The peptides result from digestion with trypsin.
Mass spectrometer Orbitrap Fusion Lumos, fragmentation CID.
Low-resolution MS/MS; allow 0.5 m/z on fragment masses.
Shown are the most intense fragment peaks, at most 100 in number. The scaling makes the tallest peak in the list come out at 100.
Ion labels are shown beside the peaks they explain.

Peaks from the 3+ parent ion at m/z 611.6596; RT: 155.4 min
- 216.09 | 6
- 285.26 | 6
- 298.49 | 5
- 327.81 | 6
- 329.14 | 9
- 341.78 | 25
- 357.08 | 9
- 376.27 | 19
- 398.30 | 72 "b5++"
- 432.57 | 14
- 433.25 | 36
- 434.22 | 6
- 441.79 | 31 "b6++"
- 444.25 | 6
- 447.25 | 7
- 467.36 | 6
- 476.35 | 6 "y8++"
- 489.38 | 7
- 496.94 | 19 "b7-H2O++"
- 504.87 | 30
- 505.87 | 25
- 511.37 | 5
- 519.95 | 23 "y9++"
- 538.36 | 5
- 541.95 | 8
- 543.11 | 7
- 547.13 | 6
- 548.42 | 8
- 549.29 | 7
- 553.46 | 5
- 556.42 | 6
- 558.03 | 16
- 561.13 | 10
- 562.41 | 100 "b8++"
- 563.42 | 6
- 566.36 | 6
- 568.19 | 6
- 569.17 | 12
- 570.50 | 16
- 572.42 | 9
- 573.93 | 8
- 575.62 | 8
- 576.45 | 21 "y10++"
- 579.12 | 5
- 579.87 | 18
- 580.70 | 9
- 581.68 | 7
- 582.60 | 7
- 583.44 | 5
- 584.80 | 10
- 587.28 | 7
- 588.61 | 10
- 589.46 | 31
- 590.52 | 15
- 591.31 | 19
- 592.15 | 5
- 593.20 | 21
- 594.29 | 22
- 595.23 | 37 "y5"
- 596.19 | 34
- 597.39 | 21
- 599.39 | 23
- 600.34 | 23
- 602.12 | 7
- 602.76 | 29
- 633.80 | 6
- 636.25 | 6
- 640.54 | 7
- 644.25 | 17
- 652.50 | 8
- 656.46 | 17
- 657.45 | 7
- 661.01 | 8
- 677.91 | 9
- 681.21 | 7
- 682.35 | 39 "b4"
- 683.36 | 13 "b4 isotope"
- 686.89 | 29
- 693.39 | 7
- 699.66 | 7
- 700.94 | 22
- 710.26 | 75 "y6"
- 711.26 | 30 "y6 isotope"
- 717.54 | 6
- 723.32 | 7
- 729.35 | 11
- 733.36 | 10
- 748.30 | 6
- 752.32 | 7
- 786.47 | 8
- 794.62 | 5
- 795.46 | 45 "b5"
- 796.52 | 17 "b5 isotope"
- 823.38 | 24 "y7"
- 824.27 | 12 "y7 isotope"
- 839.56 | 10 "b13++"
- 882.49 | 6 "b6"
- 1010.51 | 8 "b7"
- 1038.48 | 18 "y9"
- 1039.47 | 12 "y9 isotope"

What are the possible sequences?
(tmt)-QPNIISQLDPVNEH
Match confidence: 0.99
Not ruled out: -

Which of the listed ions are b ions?
b4, b5, b6, b7, b8 and b13.

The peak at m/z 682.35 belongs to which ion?
mz=682.35; ion=b4; description=the first 4 residues (QPNI), charge 1+

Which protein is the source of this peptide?
ATP-dependent RNA helicase A (Dhx9, O70133), residues 1118 to 1131.

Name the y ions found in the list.
y5, y6, y7, y8, y9 and y10.